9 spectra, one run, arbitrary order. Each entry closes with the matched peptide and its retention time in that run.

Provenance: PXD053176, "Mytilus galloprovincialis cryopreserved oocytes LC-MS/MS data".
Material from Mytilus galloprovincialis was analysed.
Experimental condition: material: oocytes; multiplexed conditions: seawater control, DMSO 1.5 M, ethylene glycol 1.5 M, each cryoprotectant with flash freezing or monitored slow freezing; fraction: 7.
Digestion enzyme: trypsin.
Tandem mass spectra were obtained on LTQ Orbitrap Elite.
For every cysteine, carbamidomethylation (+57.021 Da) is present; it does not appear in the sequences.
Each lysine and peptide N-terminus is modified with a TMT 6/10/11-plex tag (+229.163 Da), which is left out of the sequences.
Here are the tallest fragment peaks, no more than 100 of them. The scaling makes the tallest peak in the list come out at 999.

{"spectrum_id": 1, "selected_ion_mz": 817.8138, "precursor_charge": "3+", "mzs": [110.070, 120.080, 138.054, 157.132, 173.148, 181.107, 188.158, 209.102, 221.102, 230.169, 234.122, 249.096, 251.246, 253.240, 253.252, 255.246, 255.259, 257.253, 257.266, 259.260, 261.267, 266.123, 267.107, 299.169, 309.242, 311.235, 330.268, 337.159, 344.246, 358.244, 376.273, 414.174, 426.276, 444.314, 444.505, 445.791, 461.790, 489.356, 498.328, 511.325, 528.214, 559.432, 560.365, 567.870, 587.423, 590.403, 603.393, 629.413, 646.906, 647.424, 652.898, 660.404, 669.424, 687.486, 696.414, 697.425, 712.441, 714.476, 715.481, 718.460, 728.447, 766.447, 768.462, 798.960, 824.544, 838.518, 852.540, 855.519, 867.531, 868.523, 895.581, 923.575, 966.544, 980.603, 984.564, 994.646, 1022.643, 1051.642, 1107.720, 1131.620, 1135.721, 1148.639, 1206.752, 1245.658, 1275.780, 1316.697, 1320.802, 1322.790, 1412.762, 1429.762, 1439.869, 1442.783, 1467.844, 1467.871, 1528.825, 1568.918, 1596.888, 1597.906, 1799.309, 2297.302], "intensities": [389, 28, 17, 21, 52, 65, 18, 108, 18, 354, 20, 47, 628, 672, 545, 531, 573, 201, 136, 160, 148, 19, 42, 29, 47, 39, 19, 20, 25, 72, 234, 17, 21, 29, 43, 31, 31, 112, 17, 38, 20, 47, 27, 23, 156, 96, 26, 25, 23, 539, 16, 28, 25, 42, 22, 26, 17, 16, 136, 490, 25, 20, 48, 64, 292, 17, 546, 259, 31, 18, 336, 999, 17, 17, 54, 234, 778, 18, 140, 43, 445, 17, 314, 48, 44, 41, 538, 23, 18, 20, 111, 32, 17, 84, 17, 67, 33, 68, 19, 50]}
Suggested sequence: KQHAVLANFEHAGTLK
Conf.: almost certain, 99%
What each peak is: 376.27 -> y1, 489.36 -> y2, 590.40 -> y3, 647.42 -> y4, 718.46 -> y5, 855.52 -> y6, 984.56 -> y7, 1131.62 -> y8, 1245.66 -> y9, 1316.70 -> y10, 587.42 -> b1, 715.48 -> b2, 358.24 -> b2²⁺, 852.54 -> b3, 923.58 -> b4, 1022.64 -> b5, 1135.72 -> b6, 1206.75 -> b7, 1320.80 -> b8, 1467.87 -> b9, 798.96 -> b10²⁺, 629.41 -> y4-H2O, 966.54 -> y7-H2O, 1412.76 -> y11-NH3, 559.43 -> a1, 687.49 -> a2, 824.54 -> a3, 895.58 -> a4, 994.65 -> a5, 1439.87 -> a9, 181.11 -> internal-HA-CO, 209.10 -> internal-HA, 249.10 -> internal-EH-H2O, 266.12 -> internal-QH, 267.11 -> internal-EH, 299.17 -> internal-LAN, 337.16 -> internal-QHA, 414.17 -> internal-FEH, 528.21 -> internal-NFEH, 110.07 -> imm. H, 120.08 -> imm. F, 230.17 -> cleaved tag
Elution time: 88.0 minutes

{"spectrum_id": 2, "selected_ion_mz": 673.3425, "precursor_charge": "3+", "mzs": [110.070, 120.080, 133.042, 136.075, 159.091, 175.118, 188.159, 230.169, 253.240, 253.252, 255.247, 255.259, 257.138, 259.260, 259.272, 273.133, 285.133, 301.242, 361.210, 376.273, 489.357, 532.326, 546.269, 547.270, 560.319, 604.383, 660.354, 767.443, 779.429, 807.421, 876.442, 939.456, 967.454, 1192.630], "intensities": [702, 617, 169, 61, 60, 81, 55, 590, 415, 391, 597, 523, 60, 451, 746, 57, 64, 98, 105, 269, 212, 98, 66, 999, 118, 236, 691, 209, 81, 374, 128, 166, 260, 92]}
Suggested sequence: MADIFCFHYDIK
Conf.: almost certain, 99%
What each peak is: 376.27 -> y1, 489.36 -> y2, 604.38 -> y3, 767.44 -> y4, 361.21 -> b1, 547.27 -> b3, 660.35 -> b4, 807.42 -> b5, 967.45 -> b6, 779.43 -> a5, 939.46 -> a6, 257.14 -> internal-FH-CO, 285.13 -> internal-FH, 110.07 -> imm. H, 120.08 -> imm. F, 133.04 -> imm. C(cam), 136.08 -> imm. Y, 230.17 -> cleaved tag
Elution time: 155.4 minutes

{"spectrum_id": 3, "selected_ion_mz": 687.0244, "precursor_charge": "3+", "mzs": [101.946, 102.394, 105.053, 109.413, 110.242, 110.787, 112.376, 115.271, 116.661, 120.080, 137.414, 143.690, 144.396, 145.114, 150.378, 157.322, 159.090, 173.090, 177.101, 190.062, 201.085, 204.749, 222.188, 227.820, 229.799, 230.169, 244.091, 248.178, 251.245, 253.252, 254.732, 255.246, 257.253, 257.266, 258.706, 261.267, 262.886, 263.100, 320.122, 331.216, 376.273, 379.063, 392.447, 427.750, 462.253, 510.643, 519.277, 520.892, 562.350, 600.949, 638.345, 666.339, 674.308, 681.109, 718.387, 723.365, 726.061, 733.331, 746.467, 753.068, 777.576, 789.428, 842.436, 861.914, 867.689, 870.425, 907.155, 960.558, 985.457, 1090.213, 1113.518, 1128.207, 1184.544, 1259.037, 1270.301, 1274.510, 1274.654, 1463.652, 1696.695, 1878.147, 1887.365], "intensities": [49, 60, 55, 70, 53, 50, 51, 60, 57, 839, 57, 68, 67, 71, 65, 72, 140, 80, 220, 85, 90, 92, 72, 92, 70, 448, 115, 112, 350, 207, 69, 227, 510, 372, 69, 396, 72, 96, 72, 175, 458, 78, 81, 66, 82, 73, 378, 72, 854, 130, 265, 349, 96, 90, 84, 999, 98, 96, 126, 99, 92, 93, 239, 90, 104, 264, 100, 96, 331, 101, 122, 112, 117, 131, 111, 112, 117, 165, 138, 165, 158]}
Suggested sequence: TMGFGFDQAEALWK
Conf.: almost certain, 99%
What each peak is: 376.27 -> y1, 562.35 -> y2, 746.47 -> y4, 331.22 -> b1, 462.25 -> b2, 519.28 -> b3, 666.34 -> b4, 723.37 -> b5, 870.43 -> b6, 985.46 -> b7, 1113.52 -> b8, 1184.54 -> b9, 638.35 -> a4, 842.44 -> a6, 320.12 -> internal-GFD, 120.08 -> imm. F, 159.09 -> imm. W, 230.17 -> cleaved tag
Elution time: 173.5 minutes

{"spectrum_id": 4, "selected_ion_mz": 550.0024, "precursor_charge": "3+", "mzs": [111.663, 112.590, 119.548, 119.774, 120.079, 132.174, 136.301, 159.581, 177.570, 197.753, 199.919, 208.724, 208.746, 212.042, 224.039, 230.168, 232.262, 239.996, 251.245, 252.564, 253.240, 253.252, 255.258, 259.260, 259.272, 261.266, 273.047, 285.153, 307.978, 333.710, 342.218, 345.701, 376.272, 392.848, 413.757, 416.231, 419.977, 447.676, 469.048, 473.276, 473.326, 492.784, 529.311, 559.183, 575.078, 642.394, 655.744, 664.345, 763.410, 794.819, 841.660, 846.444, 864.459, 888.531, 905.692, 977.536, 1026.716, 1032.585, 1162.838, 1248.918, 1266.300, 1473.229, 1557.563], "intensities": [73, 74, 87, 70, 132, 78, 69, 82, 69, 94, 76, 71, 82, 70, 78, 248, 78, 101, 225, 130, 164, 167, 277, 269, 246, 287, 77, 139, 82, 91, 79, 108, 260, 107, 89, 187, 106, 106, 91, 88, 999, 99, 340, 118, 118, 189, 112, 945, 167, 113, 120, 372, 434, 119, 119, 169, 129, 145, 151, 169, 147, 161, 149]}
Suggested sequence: ATFDVTLVVPK
Conf.: almost certain, 98%
What each peak is: 376.27 -> y1, 473.33 -> y2, 664.35 -> b4, 763.41 -> b5, 864.46 -> b6, 977.54 -> b7, 846.44 -> b6-H2O, 120.08 -> imm. F, 230.17 -> cleaved tag
Elution time: 150.5 minutes

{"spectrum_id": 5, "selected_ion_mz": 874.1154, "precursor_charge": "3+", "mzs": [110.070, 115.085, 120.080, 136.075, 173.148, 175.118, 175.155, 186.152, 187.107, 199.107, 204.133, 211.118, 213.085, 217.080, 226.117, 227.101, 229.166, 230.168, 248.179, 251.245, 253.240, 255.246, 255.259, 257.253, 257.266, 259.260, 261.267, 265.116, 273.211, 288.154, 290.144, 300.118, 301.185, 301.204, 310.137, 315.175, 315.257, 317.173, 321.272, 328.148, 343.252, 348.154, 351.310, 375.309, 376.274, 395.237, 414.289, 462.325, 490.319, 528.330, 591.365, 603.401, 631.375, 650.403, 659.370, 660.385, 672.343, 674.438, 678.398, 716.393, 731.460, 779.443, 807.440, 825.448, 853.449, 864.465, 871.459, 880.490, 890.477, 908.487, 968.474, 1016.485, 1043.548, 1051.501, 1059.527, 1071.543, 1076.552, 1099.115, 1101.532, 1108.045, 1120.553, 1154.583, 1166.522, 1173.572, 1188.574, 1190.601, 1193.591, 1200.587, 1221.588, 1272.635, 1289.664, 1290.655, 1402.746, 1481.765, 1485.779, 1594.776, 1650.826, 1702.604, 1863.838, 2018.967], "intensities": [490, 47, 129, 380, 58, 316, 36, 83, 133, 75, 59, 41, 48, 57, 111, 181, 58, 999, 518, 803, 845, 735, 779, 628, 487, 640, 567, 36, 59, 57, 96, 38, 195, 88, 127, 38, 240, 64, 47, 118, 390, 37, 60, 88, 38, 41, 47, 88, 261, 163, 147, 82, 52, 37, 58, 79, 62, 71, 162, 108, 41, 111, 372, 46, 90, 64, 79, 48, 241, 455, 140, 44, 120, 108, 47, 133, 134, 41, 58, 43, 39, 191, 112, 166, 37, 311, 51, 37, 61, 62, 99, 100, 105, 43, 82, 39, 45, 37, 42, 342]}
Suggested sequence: LFTSETYM(ox)LVNWNKEDR
Conf.: almost certain, 99%
What each peak is: 175.12 -> y1, 290.14 -> y2, 890.48 -> y5, 1076.55 -> y6, 1190.60 -> y7, 1289.66 -> y8, 1402.75 -> y9, 343.25 -> b1, 490.32 -> b2, 591.37 -> b3, 678.40 -> b4, 807.44 -> b5, 908.49 -> b6, 1071.54 -> b7, 1059.53 -> y6-NH3, 1173.57 -> y7-NH3, 1272.64 -> y8-NH3, 1485.78 -> y10-CH4SO, 660.39 -> b4-H2O, 1154.58 -> b8-CH4SO, 315.26 -> a1, 462.33 -> a2, 650.40 -> a4, 779.44 -> a5, 880.49 -> a6, 1043.55 -> a7, 120.08 -> imm. F, 136.08 -> imm. Y, 230.17 -> cleaved tag
Elution time: 148.7 minutes

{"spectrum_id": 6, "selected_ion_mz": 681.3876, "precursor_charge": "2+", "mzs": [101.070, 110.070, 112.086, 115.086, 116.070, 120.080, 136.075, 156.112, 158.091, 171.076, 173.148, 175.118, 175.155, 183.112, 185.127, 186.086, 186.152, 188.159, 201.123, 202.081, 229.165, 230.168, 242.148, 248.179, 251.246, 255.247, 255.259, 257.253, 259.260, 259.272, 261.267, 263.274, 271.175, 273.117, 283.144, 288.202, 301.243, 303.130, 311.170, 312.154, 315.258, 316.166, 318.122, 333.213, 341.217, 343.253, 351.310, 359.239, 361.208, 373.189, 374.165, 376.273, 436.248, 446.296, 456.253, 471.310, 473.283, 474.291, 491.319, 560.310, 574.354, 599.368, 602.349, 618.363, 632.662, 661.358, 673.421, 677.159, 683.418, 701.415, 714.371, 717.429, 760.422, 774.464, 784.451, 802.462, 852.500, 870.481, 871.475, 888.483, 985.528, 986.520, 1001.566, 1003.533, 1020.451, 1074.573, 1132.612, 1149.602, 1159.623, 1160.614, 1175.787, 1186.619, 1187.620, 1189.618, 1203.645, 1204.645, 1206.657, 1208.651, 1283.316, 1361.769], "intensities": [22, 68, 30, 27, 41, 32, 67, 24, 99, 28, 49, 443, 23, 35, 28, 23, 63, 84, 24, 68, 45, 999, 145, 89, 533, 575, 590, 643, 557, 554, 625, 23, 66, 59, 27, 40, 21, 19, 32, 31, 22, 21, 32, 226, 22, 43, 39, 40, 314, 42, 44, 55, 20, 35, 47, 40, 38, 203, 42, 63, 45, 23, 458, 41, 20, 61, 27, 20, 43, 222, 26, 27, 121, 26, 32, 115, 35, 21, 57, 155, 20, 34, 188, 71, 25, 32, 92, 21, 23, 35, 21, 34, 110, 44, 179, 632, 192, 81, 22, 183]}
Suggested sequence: MLQVTSNALR
Conf.: almost certain, 99%
What each peak is: 175.12 -> y1, 288.20 -> y2, 359.24 -> y3, 473.28 -> y4, 560.31 -> y5, 661.36 -> y6, 760.42 -> y7, 888.48 -> y8, 1001.57 -> y9, 361.21 -> b1, 474.29 -> b2, 602.35 -> b3, 701.42 -> b4, 802.46 -> b5, 1003.53 -> b7, 1074.57 -> b8, 158.09 -> y1-NH3, 271.18 -> y2-NH3, 456.25 -> y4-NH3, 784.45 -> b5-H2O, 985.53 -> b7-H2O, 333.21 -> a1, 446.30 -> a2, 574.35 -> a3, 673.42 -> a4, 774.46 -> a5, 1361.77 -> precursor, 273.12 -> internal-SNA, 303.13 -> internal-TSN, 341.22 -> internal-LQV, 374.17 -> internal-TSNA, 101.07 -> imm. Q, 112.09 -> imm. R-NH3, 230.17 -> cleaved tag
Elution time: 107.5 minutes

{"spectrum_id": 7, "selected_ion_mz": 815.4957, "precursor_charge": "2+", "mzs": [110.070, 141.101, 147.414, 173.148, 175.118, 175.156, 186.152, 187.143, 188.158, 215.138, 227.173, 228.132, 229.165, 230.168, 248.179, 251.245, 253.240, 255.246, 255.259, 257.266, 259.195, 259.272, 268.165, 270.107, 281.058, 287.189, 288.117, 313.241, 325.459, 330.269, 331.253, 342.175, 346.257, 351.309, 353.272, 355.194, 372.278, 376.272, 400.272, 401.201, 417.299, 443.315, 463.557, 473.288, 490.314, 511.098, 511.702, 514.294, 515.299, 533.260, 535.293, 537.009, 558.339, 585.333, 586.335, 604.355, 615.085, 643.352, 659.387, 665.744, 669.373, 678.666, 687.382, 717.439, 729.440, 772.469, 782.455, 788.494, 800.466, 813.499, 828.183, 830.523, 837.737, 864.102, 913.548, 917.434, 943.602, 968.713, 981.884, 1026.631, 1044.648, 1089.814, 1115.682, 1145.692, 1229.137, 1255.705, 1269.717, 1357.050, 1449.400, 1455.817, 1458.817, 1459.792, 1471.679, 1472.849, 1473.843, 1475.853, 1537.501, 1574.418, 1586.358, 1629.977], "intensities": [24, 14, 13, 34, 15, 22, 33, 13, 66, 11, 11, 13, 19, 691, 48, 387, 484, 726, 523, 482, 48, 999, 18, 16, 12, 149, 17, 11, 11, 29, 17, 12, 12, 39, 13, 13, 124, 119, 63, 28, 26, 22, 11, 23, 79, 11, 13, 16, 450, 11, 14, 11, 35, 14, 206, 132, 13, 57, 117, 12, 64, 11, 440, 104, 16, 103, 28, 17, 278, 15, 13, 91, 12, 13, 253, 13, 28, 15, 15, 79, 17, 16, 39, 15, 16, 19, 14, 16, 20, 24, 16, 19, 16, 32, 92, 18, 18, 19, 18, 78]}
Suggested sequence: GLDATILLNNK
Conf.: almost certain, 99%
What each peak is: 376.27 -> y1, 490.31 -> y2, 604.36 -> y3, 717.44 -> y4, 830.52 -> y5, 943.60 -> y6, 1044.65 -> y7, 1115.68 -> y8, 287.19 -> b1, 400.27 -> b2, 515.30 -> b3, 586.34 -> b4, 687.38 -> b5, 800.47 -> b6, 913.55 -> b7, 1026.63 -> b8, 473.29 -> y2-NH3, 813.50 -> y5-NH3, 669.37 -> b5-H2O, 782.46 -> b6-H2O, 259.20 -> a1, 372.28 -> a2, 558.34 -> a4, 659.39 -> a5, 772.47 -> a6, 1629.98 -> precursor, 270.11 -> internal-DAT-H2O, 288.12 -> internal-DAT, 342.18 -> internal-LNN, 401.20 -> internal-LDAT, 230.17 -> cleaved tag
Elution time: 138.2 minutes

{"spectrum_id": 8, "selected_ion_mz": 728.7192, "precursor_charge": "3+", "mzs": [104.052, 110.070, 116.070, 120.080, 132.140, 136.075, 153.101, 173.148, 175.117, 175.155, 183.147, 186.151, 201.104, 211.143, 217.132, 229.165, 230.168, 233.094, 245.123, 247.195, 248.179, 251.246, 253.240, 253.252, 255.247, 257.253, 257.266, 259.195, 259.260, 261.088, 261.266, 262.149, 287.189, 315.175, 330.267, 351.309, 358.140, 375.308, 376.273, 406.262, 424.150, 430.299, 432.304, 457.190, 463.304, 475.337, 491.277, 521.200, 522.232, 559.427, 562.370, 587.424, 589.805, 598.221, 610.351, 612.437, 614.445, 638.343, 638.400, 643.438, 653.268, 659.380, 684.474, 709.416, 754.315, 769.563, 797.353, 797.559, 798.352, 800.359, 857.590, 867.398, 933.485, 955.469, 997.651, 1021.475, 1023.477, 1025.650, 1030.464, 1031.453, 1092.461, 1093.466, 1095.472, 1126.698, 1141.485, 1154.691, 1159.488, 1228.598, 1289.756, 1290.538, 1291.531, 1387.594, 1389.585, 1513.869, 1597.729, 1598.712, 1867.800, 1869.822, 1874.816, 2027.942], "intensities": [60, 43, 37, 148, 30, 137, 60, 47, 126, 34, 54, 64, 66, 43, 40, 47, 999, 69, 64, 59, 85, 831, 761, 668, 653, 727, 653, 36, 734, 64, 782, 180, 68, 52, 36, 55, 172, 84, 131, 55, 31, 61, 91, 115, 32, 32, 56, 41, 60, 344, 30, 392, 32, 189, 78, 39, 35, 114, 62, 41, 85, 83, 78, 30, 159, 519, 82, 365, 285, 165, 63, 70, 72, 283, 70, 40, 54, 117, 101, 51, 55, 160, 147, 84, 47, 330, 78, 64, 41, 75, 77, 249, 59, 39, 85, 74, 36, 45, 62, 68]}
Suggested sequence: KPLPMEYLTMMESR
Conf.: almost certain, 99%
What each peak is: 175.12 -> y1, 262.15 -> y2, 522.23 -> y4, 653.27 -> y5, 754.32 -> y6, 867.40 -> y7, 1030.46 -> y8, 1290.54 -> y10, 1387.59 -> y11, 1597.73 -> y13, 587.42 -> b1, 684.47 -> b2, 797.56 -> b3, 1025.65 -> b5, 1154.69 -> b6, 659.38 -> b7²⁺, 245.12 -> y2-NH3, 1141.49 -> y9-H2O, 1513.87 -> b9-H2O, 559.43 -> a1, 769.56 -> a3, 997.65 -> a5, 1126.70 -> a6, 358.14 -> internal-PME, 424.15 -> internal-MEY, 521.20 -> internal-PMEY, 104.05 -> imm. M, 136.08 -> imm. Y, 230.17 -> cleaved tag, 1291.53 -> y10+i
Elution time: 149.3 minutes

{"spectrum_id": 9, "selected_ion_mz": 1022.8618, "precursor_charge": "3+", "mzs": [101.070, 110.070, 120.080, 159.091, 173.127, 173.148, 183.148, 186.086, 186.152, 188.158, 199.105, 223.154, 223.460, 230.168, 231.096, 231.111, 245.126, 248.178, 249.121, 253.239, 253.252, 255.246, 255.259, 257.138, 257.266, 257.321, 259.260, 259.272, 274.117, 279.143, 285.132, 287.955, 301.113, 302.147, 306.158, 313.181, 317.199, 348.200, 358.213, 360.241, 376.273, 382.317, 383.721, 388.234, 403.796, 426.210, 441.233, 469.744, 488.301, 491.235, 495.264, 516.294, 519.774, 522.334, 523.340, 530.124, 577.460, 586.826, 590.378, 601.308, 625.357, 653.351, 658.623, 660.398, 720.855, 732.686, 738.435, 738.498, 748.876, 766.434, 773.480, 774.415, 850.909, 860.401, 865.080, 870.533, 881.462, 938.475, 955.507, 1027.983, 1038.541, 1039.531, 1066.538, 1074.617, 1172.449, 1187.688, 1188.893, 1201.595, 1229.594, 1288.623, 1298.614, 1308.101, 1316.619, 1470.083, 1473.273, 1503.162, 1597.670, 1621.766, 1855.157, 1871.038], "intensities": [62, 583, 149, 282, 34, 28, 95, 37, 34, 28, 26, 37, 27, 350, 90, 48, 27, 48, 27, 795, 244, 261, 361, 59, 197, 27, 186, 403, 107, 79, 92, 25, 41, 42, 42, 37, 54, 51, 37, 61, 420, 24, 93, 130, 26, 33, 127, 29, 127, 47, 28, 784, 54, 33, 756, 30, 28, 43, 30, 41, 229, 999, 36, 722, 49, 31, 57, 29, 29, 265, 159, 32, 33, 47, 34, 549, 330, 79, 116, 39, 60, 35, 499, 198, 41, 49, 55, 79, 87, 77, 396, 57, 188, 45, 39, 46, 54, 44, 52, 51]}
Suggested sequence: SAQHIDGQYSWFTEIGFPIHFK
Conf.: almost certain, 99%
What each peak is: 376.27 -> y1, 523.34 -> y2, 660.40 -> y3, 773.48 -> y4, 870.53 -> y5, 1074.62 -> y7, 317.20 -> b1, 388.23 -> b2, 516.29 -> b3, 653.35 -> b4, 766.43 -> b5, 383.72 -> b5²⁺, 881.46 -> b6, 441.23 -> b6²⁺, 938.48 -> b7, 469.74 -> b7²⁺, 1066.54 -> b8, 1229.59 -> b9, 774.42 -> y11-NH3²⁺, 1298.61 -> b10-H2O, 360.24 -> a2, 488.30 -> a3, 625.36 -> a4, 738.44 -> a5, 1038.54 -> a8, 186.09 -> internal-GQ, 231.10 -> internal-TE, 231.11 -> internal-FT-H2O, 245.13 -> internal-FP, 249.12 -> internal-FT, 257.14 -> internal-HF-CO, 274.12 -> internal-SW, 285.13 -> internal-HF, 301.11 -> internal-DGQ, 302.15 -> internal-GFP, 348.20 -> internal-PIH, 495.26 -> internal-FPIH, 101.07 -> imm. Q, 110.07 -> imm. H, 120.08 -> imm. F, 159.09 -> imm. W, 230.17 -> cleaved tag
Elution time: 167.8 minutes